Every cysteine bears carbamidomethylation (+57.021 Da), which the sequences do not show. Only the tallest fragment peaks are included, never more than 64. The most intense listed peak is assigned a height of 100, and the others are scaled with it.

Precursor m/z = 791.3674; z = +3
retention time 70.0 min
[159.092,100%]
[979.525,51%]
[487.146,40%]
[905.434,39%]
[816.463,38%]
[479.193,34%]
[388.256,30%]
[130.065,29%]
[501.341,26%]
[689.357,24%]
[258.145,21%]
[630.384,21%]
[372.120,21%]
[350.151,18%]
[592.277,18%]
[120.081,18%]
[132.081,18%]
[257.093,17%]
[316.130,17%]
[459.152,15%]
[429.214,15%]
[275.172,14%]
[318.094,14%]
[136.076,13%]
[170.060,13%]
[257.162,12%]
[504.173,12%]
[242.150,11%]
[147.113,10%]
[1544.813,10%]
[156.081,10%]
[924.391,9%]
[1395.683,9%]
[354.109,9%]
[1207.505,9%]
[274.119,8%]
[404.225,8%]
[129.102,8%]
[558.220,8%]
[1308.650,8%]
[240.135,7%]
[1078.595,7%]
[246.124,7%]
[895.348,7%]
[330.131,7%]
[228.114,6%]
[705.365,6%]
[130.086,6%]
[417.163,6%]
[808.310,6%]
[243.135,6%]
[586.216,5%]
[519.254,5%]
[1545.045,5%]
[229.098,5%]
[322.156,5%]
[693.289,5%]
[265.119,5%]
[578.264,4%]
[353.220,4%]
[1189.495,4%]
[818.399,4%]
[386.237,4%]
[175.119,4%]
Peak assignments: {"y8": 905.434, "y6": 689.357, "immonium F": 120.081, "immonium Y": 136.076, "b7": 924.391, "b10": 1207.505, "y3": 404.225, "y4": 519.254, "a2": 265.119, "b10-H2O": 1189.495, "y7": 818.399, "y1": 175.119}
Candidate: EYFEAHFPADFISEGLDQTR (prob. 90%)
Mods: none; Chemical formula: C108H150N26O35; Precursor mass error: +2.0 ppm; Backbone bonds with an ion: 8 of 19; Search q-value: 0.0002; Observed mass: 2371.080 Da
Likely also present: WSDDVYWEILQK (2+, m/z 791.39): y1 147.113, b2 274.119, y2 275.172, y3 388.256, y4 501.341, b4 504.173, y5 630.384, y6 816.463, y7 979.525, y8 1078.595, y10 1308.650, y11 1395.683

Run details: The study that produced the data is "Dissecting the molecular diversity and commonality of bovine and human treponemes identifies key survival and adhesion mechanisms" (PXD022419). Sample details: organism: Treponema phagedenis; material: cell pellet. The digesting enzyme was trypsin. Note that the instrument was Q Exactive.